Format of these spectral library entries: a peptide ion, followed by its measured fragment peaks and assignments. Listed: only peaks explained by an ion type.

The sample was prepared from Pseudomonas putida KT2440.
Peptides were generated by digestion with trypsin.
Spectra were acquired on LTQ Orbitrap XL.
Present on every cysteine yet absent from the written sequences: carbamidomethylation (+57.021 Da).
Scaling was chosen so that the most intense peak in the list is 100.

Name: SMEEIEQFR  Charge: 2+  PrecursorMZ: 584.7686
86.097	29	immonium L/I
102.055	2	immonium E
104.053	4	immonium M
175.118	12	y1+
191.085	100	a2+
219.079	48	b2+
259.091	12	int EE
322.187	11	y2+
348.122	12	b3+
450.247	21	y3+
477.168	5	b4+
579.287	49	y4+
692.372	38	y5+
821.412	42	y6+
932.451	5	y7-H2O+
950.457	74	y7+
Estimated probability: 0.99

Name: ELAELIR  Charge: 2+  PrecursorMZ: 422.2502
86.097	100	immonium L/I
102.055	19	a1+
175.119	37	y1+
201.086	22	int AE
215.139	57	a2+
225.123	3	b2-H2O+
243.133	17	b2+
288.201	13	y2+
401.287	45	y3+
530.328	27	y4+
601.364	70	y5+
Estimated probability: 0.95

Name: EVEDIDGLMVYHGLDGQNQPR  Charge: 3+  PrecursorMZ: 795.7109
201.123	100	a2+
211.107	24	b2-H2O+
229.118	23	b2+
245.077	35	int ED
340.151	7	b3-H2O+
455.178	44	b4-H2O+
561.277	16	y10++
642.807	11	y11++
699.351	27	y6+
757.861	16	y13++
814.383	6	y7+
842.913	52	y15++
900.427	84	y16++
956.974	6	y17++
984.484	61	y9+
1014.484	23	y18++
1079.003	31	y19++
1121.541	41	y10+
1284.597	35	y11+
Estimated probability: 0.99